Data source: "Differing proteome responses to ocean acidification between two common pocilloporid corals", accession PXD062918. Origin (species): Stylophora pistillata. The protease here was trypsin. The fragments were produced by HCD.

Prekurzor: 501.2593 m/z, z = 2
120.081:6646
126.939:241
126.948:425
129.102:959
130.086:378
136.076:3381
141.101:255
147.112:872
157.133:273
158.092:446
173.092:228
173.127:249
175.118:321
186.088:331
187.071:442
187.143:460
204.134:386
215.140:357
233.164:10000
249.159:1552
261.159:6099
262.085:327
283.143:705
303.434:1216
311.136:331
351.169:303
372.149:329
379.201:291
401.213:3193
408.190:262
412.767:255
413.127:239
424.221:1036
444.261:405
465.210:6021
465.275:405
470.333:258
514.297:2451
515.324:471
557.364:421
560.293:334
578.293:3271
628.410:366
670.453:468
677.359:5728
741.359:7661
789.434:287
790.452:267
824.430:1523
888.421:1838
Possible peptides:
1. IFYIGGM(ox)GK (0.99)
PTMs: oxidation on M7; Molecular formula: C47H72N10O12S; Precursor error: -1.1 ppm; Cleavages seen: 8 of 8; Taxon: Stylophora pistillata; Order not fixed by the main ion series: none
Explained peaks:
120.081,imm. F
129.102,y1-H2O
130.086,y1-NH3
136.076,imm. Y
147.112,y1
204.134,y2
233.164,a2
261.159,b2
262.085,internal GGM(ox)
283.143,internal FY-CO
311.136,internal FY
351.169,y3
401.213,y5-CH4SO
408.190,y4
424.221,b3
465.210,y5
514.297,y6-CH4SO
578.293,y6
677.359,y7-CH4SO
741.359,y7
824.430,y8-CH4SO
888.421,y8